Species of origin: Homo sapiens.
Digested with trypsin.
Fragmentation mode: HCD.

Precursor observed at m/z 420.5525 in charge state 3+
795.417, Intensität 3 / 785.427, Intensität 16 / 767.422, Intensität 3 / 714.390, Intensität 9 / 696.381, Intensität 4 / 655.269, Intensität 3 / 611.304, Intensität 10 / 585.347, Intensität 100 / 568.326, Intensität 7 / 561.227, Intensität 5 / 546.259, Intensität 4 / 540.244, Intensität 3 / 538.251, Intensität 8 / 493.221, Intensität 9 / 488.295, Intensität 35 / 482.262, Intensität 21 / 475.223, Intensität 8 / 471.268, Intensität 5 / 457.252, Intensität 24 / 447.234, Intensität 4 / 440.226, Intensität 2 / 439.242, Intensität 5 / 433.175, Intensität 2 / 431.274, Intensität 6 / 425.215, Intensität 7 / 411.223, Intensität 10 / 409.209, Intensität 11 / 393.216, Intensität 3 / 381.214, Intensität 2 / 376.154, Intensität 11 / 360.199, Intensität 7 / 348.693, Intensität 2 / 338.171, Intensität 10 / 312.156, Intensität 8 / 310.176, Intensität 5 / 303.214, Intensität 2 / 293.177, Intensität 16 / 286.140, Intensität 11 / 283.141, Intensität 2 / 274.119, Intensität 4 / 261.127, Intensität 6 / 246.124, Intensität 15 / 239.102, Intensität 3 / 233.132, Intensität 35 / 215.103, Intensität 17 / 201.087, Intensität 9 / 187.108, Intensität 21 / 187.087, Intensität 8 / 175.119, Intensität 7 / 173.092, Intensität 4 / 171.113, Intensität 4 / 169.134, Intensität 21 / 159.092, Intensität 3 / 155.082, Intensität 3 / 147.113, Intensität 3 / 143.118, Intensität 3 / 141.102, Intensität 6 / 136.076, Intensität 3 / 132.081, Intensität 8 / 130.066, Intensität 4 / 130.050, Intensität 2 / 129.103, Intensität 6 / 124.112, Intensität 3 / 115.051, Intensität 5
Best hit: M[Oxidation]IDVAEPGQRK, probability 99%
Chemical formula: C52H90N16O18S | Calculated monoisotopic mass: 1258.6340 Da | Error: +1.3 ppm | Backbone bonds with an ion: 9 of 10 | Precursor neutral mass: 1258.636 Da | Order taken from the database: M1-I2
What each peak is: [(129.103, "y1-H2O"), (143.118, "internal VA-CO"), (147.113, "y1"), (155.082, "internal PG"), (171.113, "internal VA"), (173.092, "internal AE-CO"), (187.108, "internal DV-CO"), (201.087, "internal AE"), (215.103, "internal DV"), (233.132, "a2"), (261.127, "b2"), (283.141, "internal PGQ"), (286.140, "internal DVA"), (293.177, "y5 2+"), (303.214, "y2"), (312.156, "b3-CH4SO"), (348.693, "y6-H2O 2+"), (376.154, "b3"), (393.216, "y7 2+"), (411.223, "b4-CH4SO"), (431.274, "y3"), (439.242, "internal PGQR"), (471.268, "y4-NH3"), (475.223, "b4"), (482.262, "b5-CH4SO"), (488.295, "y4"), (546.259, "b5"), (568.326, "y5-NH3"), (585.347, "y5"), (611.304, "b6-CH4SO"), (696.381, "y6-H2O"), (714.390, "y6"), (767.422, "y7-H2O"), (785.427, "y7")]